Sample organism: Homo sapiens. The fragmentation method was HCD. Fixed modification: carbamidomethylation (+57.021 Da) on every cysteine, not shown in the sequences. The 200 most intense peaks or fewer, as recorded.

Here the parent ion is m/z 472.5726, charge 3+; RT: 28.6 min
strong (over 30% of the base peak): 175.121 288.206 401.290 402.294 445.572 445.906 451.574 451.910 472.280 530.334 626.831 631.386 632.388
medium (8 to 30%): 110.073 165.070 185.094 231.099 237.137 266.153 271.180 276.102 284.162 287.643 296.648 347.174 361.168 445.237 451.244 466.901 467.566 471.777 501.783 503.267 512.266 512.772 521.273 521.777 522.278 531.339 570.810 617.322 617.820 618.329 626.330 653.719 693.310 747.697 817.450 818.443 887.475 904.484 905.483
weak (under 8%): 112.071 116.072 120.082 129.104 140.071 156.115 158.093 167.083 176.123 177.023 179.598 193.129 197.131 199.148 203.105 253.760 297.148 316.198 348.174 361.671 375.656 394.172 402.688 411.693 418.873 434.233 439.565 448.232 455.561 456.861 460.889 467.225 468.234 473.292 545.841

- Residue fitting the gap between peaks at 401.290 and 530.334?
  Between the peaks lies a gap of 129.044, matching glutamate (E), for which the residue mass is 129.043.

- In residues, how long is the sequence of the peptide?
  The peptide has 12 residues.

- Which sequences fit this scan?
  M[Oxidation]QVHSGETEILR - almost certain, 99%

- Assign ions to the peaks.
  - 401.29: y3
- 530.33: y4
- 631.39: y5
- 288.21: y2
- 175.12: y1
- 632.39: y5 iso1
- 402.29: y3 iso1
- 626.83: y11-NH3(2+) iso1
- 626.33: y11-NH3(2+)
- 817.45: y7
- 110.07: imm H
- 531.34: y4 iso1
- 466.90: precursor-NH3(3+)
- 451.24: precursor-CH4SO(3+)
- 904.48: y8
- 237.14: internal-VH
- 271.18: y2-NH3
- 905.48: y8 iso1
- 512.27: y9-H2O(2+)
- 231.10: internal-ET
- 521.27: y9(2+)
- 347.17: a3
- 276.10: b2
- 570.81: y10(2+)
- 512.77: y9-H2O(2+) iso1
- 448.23: b4-CH4SO
- 316.20: y5(2+)
- 158.09: y1-NH3
- 203.11: internal-ET-CO
- 176.12: y1 iso1

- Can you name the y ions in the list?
  y1, y2, y3, y4, y5, y7, y8, y9 and y10.

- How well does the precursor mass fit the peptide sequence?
  The theoretical value, m/z 472.5698, yields a relative error of +6.0 ppm.

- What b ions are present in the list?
  b2.

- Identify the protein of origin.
  General transcription factor II-I repeat domain-containing protein 2A (GTF2IRD2, Q86UP8), residues 97 to 108 (other genes whose proteins hold it: 1).